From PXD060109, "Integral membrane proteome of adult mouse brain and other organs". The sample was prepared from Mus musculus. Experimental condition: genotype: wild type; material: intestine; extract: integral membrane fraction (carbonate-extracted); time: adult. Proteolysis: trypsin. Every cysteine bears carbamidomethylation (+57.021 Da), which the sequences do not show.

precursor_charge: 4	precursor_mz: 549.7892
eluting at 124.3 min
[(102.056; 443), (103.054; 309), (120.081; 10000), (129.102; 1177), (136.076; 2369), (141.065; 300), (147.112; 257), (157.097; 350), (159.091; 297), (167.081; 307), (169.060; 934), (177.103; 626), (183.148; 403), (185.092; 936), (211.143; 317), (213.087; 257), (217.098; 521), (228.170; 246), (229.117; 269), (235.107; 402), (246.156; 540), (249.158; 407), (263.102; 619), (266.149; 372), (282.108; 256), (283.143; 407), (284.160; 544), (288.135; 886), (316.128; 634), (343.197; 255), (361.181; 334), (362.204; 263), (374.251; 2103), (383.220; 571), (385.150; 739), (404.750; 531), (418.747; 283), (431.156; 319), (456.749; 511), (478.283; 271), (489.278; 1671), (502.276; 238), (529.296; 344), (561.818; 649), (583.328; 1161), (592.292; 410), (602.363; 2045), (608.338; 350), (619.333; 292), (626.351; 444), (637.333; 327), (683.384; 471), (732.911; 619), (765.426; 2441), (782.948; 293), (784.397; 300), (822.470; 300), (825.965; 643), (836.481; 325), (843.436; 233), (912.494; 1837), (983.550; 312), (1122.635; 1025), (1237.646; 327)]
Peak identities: 147.112: y1 +K; 374.251: y3 +AR; 489.278: y4 +D; 602.363: y5 +L; 765.426: y6 +Y; 383.220: y6^2; 912.494: y7 +F; 456.749: y7^2; 1122.635: y9 +PL; 561.818: y9^2; 1237.646: y10 +D; 619.333: y10^2; 683.384: y11^2 +K; 732.911: y12^2 +V; 825.965: y14^2 +SV; 583.328: y15^3 +P; 129.102: y1-H2O; 169.060: b2-H2O; 316.128: b3-H2O; 431.156: b4-H2O; 102.056: a1; 157.097: int(PS-CO); 167.081: int(PS-H2O); 183.148: int(PL-CO); 185.092: int(PS); 211.143: int(PL); 213.087: int(DP); 228.170: int(VK); 229.117: int(LD); 235.107: int(FD-CO); 263.102: int(FD); 266.149: int(PSV-H2O); 284.160: int(PSV); 343.197: int(VKD); 626.351: int(PSVVKD); 120.081: Imm-F; 136.076: Imm-Y
Proposed peptides:
- EGFDPSVVKDPLFYLDARK (99%)
Mods: none
Molecular formula: C102H154N24O30
Precursor mass error: +0.6 ppm
Matched intensity: 79%
Protein's organism: Mus musculus
Precursor neutral mass: 2195.128 Da
Order taken from the database: E1-D4, S6-V7, P11-L12, A17-R18